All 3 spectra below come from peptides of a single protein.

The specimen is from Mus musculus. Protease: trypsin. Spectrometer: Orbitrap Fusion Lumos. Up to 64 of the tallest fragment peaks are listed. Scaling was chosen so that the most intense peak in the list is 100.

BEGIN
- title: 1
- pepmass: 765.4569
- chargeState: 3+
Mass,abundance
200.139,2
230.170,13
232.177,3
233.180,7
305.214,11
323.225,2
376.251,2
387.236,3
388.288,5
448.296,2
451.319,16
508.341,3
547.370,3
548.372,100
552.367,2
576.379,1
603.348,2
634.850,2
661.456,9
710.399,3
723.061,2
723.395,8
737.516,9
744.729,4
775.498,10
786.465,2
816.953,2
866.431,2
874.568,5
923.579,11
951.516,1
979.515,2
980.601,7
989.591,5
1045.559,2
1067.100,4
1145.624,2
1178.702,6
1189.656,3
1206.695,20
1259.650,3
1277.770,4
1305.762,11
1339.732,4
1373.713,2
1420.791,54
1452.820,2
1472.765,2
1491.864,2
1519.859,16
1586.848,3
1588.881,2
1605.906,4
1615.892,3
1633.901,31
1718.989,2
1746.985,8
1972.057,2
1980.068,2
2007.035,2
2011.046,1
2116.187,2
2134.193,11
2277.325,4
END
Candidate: [TMTpro]-K[TMTpro]GEGPEVDVNLPK[TMTpro] 99%
Explained peaks: 305.214: whole tag, 451.319: y1+, 548.372: y2+, 661.456: y3+, 737.516: b1+, 775.498: y4+, 874.568: y5+, 923.579: b3+, 980.601: b4+, 989.591: y6+, 1178.702: a6+, 1206.695: b6+, 1277.770: a7+, 1305.762: b7+, 1420.791: b8+, 1491.864: a9+, 1519.859: b9+, 1605.906: a10+, 1615.892: b10-H2O+, 1633.901: b10+, 1718.989: a11+, 1746.985: b11+

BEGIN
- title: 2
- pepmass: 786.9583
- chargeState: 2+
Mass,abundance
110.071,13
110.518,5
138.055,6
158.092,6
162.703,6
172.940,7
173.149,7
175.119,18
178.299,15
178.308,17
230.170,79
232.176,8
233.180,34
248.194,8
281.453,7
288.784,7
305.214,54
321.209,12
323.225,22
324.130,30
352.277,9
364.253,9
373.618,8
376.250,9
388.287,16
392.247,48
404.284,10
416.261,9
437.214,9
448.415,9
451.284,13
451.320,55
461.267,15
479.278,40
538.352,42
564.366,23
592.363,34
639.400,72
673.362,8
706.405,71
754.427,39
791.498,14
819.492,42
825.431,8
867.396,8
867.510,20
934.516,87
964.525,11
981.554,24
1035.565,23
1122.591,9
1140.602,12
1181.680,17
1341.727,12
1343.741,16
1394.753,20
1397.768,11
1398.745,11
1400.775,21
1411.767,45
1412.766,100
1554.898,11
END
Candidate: [TMTpro]-SSLNLDTSK[TMTpro] 99%
Explained peaks: 305.214: whole tag, 364.253: a1+, 392.247: b1+, 451.284: a2+, 451.320: y1+, 461.267: b2-H2O+, 479.278: b2+, 538.352: y2+, 564.366: a3+, 592.363: b3+, 639.400: y3+, 706.405: b4+, 754.427: y4+, 791.498: a5+, 819.492: b5+, 867.510: y5+, 934.516: b6+, 964.525: y6-NH3+, 981.554: y6+, 1035.565: b7+, 1122.591: b8+, 1181.680: y8+

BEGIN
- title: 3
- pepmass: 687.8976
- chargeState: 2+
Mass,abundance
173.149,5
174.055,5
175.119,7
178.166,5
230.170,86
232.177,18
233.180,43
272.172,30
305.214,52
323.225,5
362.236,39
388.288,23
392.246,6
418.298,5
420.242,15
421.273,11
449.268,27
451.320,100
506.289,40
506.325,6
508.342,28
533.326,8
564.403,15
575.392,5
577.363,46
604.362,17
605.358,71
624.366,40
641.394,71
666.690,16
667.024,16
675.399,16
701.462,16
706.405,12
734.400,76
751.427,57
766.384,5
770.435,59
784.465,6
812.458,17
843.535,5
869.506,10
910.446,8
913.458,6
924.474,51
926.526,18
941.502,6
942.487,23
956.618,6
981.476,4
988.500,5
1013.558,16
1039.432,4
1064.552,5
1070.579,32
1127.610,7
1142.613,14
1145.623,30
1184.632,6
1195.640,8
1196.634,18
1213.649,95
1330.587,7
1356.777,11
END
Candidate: [TMTpro]-GSGVEW[Trp->Kynurenin]K[TMTpro] 90%
Explained peaks: 305.214: whole tag, 362.236: b1+, 421.273: a2+, 449.268: b2+, 451.320: y1+, 506.289: b3+, 577.363: a4+, 605.358: b4+, 624.366: y2-NH3+, 641.394: y2+, 706.405: a5+, 734.400: b5+, 770.435: y3+, 869.506: y4+, 924.474: b6+, 926.526: y5+, 1013.558: y6+

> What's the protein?
AHNAK nucleoprotein (Ahnak, E9Q616).